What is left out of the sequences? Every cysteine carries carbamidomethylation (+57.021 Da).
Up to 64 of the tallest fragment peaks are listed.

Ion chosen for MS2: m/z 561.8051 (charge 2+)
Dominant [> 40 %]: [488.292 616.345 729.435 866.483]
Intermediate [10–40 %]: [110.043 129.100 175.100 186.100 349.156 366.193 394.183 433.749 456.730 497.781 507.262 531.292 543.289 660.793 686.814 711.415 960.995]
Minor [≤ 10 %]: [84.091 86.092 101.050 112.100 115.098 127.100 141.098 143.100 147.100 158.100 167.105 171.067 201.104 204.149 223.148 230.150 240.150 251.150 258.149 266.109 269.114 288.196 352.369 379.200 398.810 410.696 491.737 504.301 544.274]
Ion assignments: no ion series assigned
Call: unknown
Neutral mass: 1121.596 Da

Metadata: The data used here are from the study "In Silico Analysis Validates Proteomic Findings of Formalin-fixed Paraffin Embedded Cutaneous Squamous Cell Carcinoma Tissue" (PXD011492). The biological material was derived from Homo sapiens. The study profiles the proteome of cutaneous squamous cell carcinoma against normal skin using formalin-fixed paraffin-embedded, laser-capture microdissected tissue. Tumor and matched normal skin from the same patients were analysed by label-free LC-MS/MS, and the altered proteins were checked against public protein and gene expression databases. Sample conditions: material: skin tissue, formalin-fixed paraffin-embedded, laser-capture microdissected; clinical group: cutaneous squamous cell carcinoma tumor. The sample was digested using trypsin. The data come from LTQ Orbitrap.